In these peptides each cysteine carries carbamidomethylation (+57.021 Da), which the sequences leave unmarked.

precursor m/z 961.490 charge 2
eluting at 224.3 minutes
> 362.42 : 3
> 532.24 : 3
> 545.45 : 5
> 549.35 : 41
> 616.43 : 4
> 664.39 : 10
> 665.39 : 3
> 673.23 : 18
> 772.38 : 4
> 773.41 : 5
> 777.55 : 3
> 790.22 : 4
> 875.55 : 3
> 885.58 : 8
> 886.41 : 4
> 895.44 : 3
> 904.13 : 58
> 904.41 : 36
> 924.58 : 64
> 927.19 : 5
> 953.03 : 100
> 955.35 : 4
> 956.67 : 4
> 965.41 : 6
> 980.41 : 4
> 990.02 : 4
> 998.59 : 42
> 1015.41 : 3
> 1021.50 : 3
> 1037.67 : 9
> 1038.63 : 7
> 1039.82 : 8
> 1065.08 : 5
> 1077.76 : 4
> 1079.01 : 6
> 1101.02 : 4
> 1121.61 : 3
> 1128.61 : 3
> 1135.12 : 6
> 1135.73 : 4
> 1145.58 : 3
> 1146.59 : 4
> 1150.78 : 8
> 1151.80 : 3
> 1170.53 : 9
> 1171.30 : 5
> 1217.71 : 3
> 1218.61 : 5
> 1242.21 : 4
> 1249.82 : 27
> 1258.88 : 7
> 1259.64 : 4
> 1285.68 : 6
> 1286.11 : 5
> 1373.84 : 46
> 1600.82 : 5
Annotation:
549.35 → y4+
664.39 → y5+
665.39 → y5+ 13C
673.23 → b6+
772.38 → b7+
777.55 → y6+
885.58 → b8+
886.41 → b8+ 13C
904.13 → y15++
924.58 → y7+
998.59 → b9+
1037.67 → y8+
1038.63 → y8+ 13C
1128.61 → b10-NH3+
1145.58 → b10+
1150.78 → y9+
1151.80 → y9+ 13C
1249.82 → y10+
1258.88 → b11+
1373.84 → b12+
1600.82 → b14+
Possible sequences: {"DKEGQDVLIFIDNIFR": 0.99}
Mods: none
Calculated mass: 1920.9945 Da
Intensity explained: 57%
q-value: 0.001
Neutral mass: 1920.965 Da
Order not fixed by the main ion series: K2-D6, N13-I14, F15-R16

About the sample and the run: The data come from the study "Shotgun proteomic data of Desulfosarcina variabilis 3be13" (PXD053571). The sample was obtained from Desulfosarcina variabilis str. Montpellier. Desulfosarcina variabilis 3be13, a sulfate-reducing bacterium, was grown on different organic substrates and analysed by shotgun proteomics. The design compares protein abundance across substrate adaptation conditions with biological replicates. The digesting enzyme was trypsin. Spectrometer: Bruker Daltonics amaZon series. Low-resolution MS/MS; allow 0.5 m/z on fragment masses.